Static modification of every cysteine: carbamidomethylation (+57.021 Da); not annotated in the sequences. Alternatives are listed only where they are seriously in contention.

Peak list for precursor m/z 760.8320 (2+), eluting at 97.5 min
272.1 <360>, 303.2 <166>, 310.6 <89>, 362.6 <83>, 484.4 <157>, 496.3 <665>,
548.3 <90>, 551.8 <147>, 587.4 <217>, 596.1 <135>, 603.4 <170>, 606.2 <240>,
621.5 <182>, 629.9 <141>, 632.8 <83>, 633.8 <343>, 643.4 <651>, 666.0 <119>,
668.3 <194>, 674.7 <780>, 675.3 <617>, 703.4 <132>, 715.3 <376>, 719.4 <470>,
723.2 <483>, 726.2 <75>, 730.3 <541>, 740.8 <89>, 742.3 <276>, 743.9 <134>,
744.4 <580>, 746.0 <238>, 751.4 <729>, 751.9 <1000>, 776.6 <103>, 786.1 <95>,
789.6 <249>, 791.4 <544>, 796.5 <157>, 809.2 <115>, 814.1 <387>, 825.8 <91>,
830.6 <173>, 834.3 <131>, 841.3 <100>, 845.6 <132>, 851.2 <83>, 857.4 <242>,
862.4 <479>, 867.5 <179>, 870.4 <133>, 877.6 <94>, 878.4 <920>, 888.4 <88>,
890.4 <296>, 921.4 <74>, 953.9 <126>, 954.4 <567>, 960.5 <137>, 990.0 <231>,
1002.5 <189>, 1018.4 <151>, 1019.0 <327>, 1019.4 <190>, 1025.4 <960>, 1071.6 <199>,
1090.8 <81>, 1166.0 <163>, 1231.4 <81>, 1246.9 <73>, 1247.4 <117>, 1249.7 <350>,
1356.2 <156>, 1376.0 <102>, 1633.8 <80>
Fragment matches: y2 +PR at 272.1; y6 at 791.4; y7 +S at 878.4; y8 +F at 1025.4; y11++ +PLL at 674.7; b5 at 496.3; b6 +F at 643.4; b7 +S at 730.3; b9 +DD at 960.5; b11 +EC at 1249.7; b11-H2O at 1231.4; parent-H2O++ at 751.9
Peptide call: GDPLLFSDDECPR (confidence 99%)
Chemical formula: C64H97N17O24S; Monoisotopic mass: 1519.6613 Da; Precursor mass error: -7.8 ppm; Intensity explained: 35%; Bond coverage: 6 of 12; Species: Desulfonema magnum; Precursor neutral mass: 1519.649 Da

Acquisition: This sample is of Desulfonema magnum str. Montpellier origin. Recorded for this sample: material: cells; medium: 4-hydroxybenzoate; extract: whole-cell lysate, in-solution tryptic digest (shotgun). The digestion used trypsin. Measured on Bruker Daltonics amaZon series. Fragments were measured at unit resolution, so match them within 0.5 m/z.